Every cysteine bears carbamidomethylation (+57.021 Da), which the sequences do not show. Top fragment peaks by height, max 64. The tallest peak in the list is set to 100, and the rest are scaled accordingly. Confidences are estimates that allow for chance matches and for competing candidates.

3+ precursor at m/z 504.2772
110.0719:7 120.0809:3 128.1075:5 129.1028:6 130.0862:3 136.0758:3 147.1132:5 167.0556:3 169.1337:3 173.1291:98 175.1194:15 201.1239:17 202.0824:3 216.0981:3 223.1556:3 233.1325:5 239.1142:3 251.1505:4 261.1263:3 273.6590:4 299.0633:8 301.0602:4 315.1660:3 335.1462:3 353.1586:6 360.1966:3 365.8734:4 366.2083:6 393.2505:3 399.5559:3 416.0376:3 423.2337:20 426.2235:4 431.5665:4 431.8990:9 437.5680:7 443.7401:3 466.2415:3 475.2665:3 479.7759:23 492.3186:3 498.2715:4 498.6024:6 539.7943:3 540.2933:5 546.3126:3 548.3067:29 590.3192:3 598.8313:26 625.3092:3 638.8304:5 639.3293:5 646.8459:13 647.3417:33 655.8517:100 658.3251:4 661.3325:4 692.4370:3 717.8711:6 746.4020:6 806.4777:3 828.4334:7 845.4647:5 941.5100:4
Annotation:
mz,ion
110.0719,immonium H
173.1291,a2
175.1194,y1
201.1239,b2
216.0981,internal-NT
223.1556,internal-HL-CO
239.1142,internal-TH
251.1505,internal-HL
273.6590,y4(2+)
315.1660,b3
335.1462,internal-NTH-H2O
353.1586,internal-NTH
399.5559,y10(3+)
423.2337,y7(2+)
437.5680,y11(3+)
466.2415,internal-INTH
475.2665,y12(3+)
479.7759,y8(2+)
498.2715,p-H2O(3+)
498.6024,p-NH3(3+)
539.7943,y9-NH3(2+)
546.3126,y4
548.3067,y9(2+)
590.3192,y10-NH3(2+)
598.8313,y10(2+)
646.8459,y11-H2O(2+)
647.3417,y11-NH3(2+)
655.8517,y11(2+)
658.3251,y5-NH3
828.4334,y7-NH3
845.4647,y7
941.5100,y8-NH3
ID: SINTHLGIEQSRR
Est. probability: 99%
Competing matches: n/a
Formula: C62H107N23O21; Theoretical neutral mass: 1509.8012 Da; Precursor mass error: +5.7 ppm; Intensity explained: 77%; Cleavages seen: 8 of 12; Observed mass: 1509.810 Da; Stretches of unproven order: G7-E9, Q10-R12

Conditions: The sample was prepared from Homo sapiens. Fragmentation was carried out by HCD.